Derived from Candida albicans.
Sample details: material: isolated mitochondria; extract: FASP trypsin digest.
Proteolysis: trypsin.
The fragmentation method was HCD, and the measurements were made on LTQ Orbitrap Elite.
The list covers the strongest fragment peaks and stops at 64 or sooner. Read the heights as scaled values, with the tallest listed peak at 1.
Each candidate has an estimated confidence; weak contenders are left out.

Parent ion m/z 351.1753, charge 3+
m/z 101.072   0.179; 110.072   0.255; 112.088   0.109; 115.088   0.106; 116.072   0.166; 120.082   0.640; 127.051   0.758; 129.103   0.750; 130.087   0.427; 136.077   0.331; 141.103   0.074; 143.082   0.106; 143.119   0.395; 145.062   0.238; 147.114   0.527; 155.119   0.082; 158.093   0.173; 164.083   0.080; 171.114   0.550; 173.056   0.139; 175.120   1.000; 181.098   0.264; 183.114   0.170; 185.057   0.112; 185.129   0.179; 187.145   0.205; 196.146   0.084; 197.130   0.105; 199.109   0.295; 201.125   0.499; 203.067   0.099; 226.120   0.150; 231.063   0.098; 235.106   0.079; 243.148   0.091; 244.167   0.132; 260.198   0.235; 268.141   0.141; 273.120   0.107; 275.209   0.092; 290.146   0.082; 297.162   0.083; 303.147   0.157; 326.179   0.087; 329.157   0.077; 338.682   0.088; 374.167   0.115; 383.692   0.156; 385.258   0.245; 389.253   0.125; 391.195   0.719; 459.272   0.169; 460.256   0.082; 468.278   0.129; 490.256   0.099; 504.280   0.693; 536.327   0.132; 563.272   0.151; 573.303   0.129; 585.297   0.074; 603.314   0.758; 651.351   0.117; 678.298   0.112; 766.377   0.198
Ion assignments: 147.114 (y1) | 275.209 (y2) | 389.253 (y3) | 536.327 (y4) | 651.351 (y5) | 326.179 (y5++) | 766.377 (y6) | 383.692 (y6++) | 173.056 (b2) | 129.103 (y1-H2O) | 130.087 (y1-NH3) | 145.062 (a2) | 120.082 (imm F)
Match: GDIDDFNKK 99%
Mods: none
Calculated mass: 1050.4982 Da
Share of listed intensity explained: 24%
Protein match: Uncharacterized protein (TCB3, A0A1D8PCX0)
Species: Candida albicans
Precursor neutral mass: 1050.504 Da
Order not shown by the fragments: G1-D2